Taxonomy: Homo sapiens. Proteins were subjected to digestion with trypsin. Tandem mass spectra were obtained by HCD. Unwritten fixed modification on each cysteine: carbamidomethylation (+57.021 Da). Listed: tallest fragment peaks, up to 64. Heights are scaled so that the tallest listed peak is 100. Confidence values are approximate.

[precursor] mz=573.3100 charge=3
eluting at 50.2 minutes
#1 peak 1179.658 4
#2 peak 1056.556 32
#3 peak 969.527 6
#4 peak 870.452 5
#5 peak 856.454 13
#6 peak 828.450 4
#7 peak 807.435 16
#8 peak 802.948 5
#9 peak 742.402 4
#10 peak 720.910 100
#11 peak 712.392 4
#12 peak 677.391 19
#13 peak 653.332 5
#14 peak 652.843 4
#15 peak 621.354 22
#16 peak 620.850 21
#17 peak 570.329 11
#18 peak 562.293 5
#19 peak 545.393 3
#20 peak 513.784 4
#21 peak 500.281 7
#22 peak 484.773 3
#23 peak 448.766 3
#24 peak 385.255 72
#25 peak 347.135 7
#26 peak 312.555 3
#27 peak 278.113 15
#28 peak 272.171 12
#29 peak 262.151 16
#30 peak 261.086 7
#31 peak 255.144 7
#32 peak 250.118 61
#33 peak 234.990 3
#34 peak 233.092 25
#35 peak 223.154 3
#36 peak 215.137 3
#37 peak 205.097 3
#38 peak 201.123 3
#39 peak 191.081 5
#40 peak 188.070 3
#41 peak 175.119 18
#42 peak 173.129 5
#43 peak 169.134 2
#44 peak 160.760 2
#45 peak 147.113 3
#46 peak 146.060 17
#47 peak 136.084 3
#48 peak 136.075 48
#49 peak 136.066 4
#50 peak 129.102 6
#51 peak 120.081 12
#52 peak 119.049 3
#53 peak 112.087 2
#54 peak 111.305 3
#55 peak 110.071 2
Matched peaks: 175.12 (y1 +R) | 272.17 (y2 +P) | 385.26 (y3 +I) | 500.28 (y4 +D) | 742.40 (y6 +EI) | 513.78 (y8(2+) +RQ) | 570.33 (y9(2+) +I) | 620.85 (y10(2+) +T) | 677.39 (y11(2+) +I) | 720.91 (y12(2+) +S) | 278.11 (b2 +NY) | 255.14 (y2-NH3) | 712.39 (y12-NH3(2+)) | 261.09 (b2-NH3) | 347.14 (b3-H2O) | 250.12 (a2) | 173.13 (internal SI-CO) | 201.12 (internal SI) | 215.14 (internal IT) | 112.09 (Imm-R-NH3) | 136.08 (Imm-Y) | 621.35 (y10(2+) iso1)
Peptide matches:
1. NYSITIRQEIDIPR (confidence 0.99)
Mods: none
Chemical formula: C75H124N22O24
Intensity explained: 67%
From protein: Signal-transducing adaptor protein 1 (STAP1, Q9ULZ2)
Residues: 210-223
Protein's organism: Homo sapiens
Residues the ladder does not order: N1-Y2, R7-Q8, E9-I10